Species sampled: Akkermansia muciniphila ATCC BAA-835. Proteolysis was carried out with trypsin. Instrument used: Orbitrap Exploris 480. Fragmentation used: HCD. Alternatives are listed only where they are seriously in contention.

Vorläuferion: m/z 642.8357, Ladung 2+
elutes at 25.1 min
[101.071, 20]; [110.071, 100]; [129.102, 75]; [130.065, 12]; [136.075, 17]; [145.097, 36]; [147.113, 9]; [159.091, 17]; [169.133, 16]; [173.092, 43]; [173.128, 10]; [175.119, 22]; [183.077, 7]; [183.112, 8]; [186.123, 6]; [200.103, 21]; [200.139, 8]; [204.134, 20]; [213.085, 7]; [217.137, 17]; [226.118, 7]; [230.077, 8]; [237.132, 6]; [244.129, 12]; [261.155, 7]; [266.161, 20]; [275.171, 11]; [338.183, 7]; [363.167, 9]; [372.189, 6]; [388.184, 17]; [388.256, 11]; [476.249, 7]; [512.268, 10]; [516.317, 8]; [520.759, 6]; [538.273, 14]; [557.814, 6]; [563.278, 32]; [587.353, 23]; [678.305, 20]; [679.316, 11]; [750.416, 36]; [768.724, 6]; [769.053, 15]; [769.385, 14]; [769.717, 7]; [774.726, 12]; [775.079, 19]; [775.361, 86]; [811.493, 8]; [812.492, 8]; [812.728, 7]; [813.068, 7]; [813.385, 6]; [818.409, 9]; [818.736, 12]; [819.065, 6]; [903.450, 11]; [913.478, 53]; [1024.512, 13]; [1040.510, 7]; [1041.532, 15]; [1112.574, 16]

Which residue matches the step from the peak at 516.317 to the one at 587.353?
The peaks are 71.036 apart, matching alanine (A) with residue mass 71.037.

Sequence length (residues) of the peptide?
The peptide has 12 residues.

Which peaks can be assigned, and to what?
101.071 (imm. Q), 129.102 (y1-H2O), 136.075 (imm. Y), 145.097 (a2), 147.113 (y1), 173.092 (b2), 186.123 (y2-H2O), 204.134 (y2), 226.118 (b3-H2O), 244.129 (b3), 275.171 (y3), 363.167 (internal-AQY), 372.189 (b4), 388.256 (y4), 476.249 (internal-YAQL), 516.317 (y5), 587.353 (y6), 750.416 (y7), 913.478 (y8), 1024.512 (y9-NH3), 1041.532 (y9), 1112.574 (y10)

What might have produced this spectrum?
#1 TAAQYYAQLAGK, probability 0.99

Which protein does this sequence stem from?
glycine--tRNA ligase (Amuc_1774, B2UMN6), residues 151 to 162.